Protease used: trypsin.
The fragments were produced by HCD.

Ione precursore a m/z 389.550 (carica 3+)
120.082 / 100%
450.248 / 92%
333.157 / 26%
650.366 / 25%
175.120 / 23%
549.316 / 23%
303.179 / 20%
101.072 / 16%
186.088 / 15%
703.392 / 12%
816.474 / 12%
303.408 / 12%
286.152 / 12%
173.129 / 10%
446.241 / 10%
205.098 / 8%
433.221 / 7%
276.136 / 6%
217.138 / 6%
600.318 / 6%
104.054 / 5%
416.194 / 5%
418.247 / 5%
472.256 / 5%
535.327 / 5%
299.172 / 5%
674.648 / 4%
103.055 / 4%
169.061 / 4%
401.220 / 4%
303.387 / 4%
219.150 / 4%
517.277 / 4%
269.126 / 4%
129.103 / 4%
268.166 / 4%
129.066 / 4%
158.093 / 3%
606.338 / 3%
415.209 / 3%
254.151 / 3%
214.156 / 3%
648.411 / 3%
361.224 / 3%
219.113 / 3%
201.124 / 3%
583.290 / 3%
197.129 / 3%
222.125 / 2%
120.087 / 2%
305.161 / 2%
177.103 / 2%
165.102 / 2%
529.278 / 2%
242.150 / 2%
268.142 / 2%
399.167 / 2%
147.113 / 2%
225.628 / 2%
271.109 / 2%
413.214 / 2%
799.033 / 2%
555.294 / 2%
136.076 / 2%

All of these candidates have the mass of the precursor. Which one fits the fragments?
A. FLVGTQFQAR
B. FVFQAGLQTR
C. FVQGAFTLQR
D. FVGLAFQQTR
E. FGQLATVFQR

FGQLATVFQR, labeled E. b and y ions matched in the spectrum: 1 for A, 1 for B, 2 for C, 1 for D and 10 for E.

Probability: 99%
Explained peaks: Q immonium 101.072; F immonium 120.082; y1-NH3 158.093; int TV-CO 173.129; y1 175.120; a2 177.103; int GQ 186.088; int TV 201.124; b2 205.098; int QL-CO 214.156; y3²⁺ 225.628; int QL 242.150; int FQ 276.136; y2-NH3 286.152; int GQL 299.172; y2 303.179; a3 305.161; b3 333.157; a4 418.247; y3-NH3 433.221; b4 446.241; y3 450.248; b5 517.277; y4 549.316; b6-H2O 600.318; y5 650.366; y6-H2O 703.392; y7-H2O 816.474